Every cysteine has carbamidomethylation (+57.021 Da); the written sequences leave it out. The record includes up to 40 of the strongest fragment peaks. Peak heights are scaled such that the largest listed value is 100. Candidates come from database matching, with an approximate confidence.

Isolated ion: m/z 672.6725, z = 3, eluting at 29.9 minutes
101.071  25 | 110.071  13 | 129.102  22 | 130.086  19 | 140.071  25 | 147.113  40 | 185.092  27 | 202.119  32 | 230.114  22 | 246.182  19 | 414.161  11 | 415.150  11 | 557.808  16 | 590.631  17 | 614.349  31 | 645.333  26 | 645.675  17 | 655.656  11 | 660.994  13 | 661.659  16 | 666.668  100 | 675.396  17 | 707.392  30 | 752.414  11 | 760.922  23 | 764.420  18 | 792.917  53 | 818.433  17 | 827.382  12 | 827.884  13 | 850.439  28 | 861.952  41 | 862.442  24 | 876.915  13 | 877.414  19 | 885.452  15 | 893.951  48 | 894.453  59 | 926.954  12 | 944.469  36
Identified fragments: 147.113: y1, 246.182: y2, 557.808: y9++, 614.349: y10++, 707.392: y11++, 764.420: y12++, 792.917: y13++, 850.439: y14++, 893.951: y15++, 944.469: y16++, 230.114: b2, 129.102: y1-H2O, 130.086: y1-NH3, 760.922: y13-CH4SO++, 818.433: y14-CH4SO++, 861.952: y15-CH4SO++, 414.161: b4-H2O, 415.150: b4-NH3, 827.382: b14-H2O++, 876.915: b15-H2O++, 877.414: b15-NH3++, 101.071: a1, 202.119: a2, 666.668: precursor-H2O+++, 110.071: immonium H, 827.884: b14-H2O++ M+1, 894.453: y15++ M+1
First choice: QTSDGNWLM(+15.99)VHRTEVVK
ID confidence: near certain, 99%
Mods: oxidation on M9
Formula: C86H138N26O28S
Cleavages seen: 10 of 16
Protein: Copine-3 (CPNE3, O75131)
Protein's organism: Homo sapiens
Order not fixed by the main ion series: M9-V15

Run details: The biological material was derived from Homo sapiens. Proteins were digested with trypsin. How were the ions fragmented? By HCD.